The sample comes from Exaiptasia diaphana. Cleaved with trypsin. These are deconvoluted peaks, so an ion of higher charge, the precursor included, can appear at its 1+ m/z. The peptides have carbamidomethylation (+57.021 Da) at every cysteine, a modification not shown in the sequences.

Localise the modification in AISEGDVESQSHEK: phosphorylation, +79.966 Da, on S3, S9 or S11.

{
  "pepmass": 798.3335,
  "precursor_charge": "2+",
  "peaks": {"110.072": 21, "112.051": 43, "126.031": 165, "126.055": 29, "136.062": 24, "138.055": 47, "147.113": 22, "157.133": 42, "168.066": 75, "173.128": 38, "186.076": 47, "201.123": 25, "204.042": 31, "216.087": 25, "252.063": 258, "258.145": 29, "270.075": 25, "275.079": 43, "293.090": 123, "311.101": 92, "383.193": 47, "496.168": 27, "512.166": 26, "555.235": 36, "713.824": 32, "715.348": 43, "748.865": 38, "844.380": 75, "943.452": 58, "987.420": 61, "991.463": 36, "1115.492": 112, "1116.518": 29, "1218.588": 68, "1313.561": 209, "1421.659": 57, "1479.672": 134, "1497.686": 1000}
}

The residue carrying it is S3: AIS(ph)EGDVESQSHEK. Compatible with y7+ at 844.380, y8+ at 943.452 and y10+ at 1115.492: S3. Not compatible: S9. Fits S3, not S11: y7+ at 844.380, y8+ at 943.452 and y10+ at 1115.492.

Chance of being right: 0.99
Annotated peaks: 110.072 imm. H, 147.113 y1+, 157.133 a2+, 258.145 y2-H2O+, 383.193 b4-H3PO4+, 555.235 b6-H3PO4+, 713.824 y13-H3PO4++, 715.348 y6+, 844.380 y7+, 943.452 y8+, 1115.492 y10+, 1313.561 y12-H3PO4+